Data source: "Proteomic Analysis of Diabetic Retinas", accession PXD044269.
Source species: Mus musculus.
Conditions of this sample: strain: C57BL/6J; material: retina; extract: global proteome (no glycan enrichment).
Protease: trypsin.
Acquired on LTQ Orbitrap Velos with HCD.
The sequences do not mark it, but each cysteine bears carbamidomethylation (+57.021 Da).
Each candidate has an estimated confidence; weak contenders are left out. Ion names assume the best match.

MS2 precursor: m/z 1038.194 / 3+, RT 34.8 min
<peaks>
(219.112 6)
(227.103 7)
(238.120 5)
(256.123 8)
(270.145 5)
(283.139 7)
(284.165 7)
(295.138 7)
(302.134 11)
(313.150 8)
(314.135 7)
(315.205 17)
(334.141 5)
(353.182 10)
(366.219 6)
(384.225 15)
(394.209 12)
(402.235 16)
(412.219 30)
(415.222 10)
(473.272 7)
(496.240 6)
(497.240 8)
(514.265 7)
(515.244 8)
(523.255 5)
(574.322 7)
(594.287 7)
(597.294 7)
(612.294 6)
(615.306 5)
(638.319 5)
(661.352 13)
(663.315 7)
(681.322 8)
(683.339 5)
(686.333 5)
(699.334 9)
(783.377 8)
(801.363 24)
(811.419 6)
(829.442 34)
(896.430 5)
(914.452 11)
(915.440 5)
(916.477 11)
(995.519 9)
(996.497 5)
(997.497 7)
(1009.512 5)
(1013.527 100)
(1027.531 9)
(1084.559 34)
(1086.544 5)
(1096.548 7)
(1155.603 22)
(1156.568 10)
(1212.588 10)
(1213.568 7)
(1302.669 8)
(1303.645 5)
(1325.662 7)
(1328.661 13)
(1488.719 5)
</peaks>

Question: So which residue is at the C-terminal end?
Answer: K (lysine).

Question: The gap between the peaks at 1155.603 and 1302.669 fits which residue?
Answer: The separation is 147.066, consistent with phenylalanine (F) at residue mass 147.068.

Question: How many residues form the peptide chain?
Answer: The peptide has 33 residues.

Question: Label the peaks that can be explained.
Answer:
mz,ion
315.205,y3+
402.235,y4+
473.272,y5+
574.322,y6+
661.352,y7+
829.442,y9+
415.222,y9++
916.477,y10+
1013.527,y11+
1084.559,y12+
1155.603,y13+
1302.669,y14+
1488.719,y16+
313.150,b4+
412.219,b5+
638.319,b7+
1212.588,b13+
1325.662,b14+
384.225,y4-H2O+
811.419,y9-H2O+
995.519,y11-H2O+
996.497,y11-NH3+
295.138,b4-H2O+
394.209,b5-H2O+
219.112,int AF
227.103,int PE
302.134,int SVD
314.135,int PES
334.141,int DAF
353.182,int APSP
515.244,int PASTAS

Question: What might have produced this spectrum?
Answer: GASPVPESSLTADLLSVDAFAAPSPASTASPAK
Posterior probability: 99%

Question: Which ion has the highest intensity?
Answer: The ion at m/z 1013.527 is y11+, corresponding to the last 11 residues (PSPASTASPAK), charge 1+.

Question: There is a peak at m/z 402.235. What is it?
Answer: You are looking at y4+ at m/z 402.235, which corresponds to the last 4 residues (SPAK), charge 1+.

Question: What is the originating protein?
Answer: Clathrin coat assembly protein AP180 (Snap91, Q61548), residues 598 to 630.